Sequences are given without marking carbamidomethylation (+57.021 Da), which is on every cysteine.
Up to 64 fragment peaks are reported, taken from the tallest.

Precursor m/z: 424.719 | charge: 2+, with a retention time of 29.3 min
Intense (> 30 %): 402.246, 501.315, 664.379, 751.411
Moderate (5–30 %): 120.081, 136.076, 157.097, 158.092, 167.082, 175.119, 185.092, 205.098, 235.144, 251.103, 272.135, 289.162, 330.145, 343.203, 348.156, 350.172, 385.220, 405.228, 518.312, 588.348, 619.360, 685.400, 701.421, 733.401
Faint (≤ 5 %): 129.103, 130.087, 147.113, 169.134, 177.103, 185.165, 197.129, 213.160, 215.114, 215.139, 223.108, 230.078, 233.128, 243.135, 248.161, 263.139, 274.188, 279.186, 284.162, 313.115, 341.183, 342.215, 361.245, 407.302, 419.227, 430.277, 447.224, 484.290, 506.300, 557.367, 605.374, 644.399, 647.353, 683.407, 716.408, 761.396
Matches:
* DNTLMVR	0.90
Mods: none | Molecular formula: C34H61N11O12S | Intensity explained: 9% | Order not fixed by the main ion series: none
Peak assignments: 175.119 (y1+) | 274.188 (y2+) | 405.228 (y3+) | 518.312 (y4+) | 619.360 (y5+) | 733.401 (y6+) | 230.078 (b2+) | 158.092 (y1-NH3+) | 313.115 (b3-H2O+)
Likely co-fragmented peptide: FGSPVITK [z=2] - 147.113 (y1+) | 205.098 (b2+) | 248.161 (y2+) | 361.245 (y3+) | 557.367 (y5+) | 644.399 (y6+) | 701.421 (y7+)

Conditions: Derived from Moorella thermoacetica ATCC 39073. Sample conditions: strain: ATCC 39073. The proteins underwent trypsin digestion. The instrument was Orbitrap Fusion Lumos, and the fragmentation method was HCD.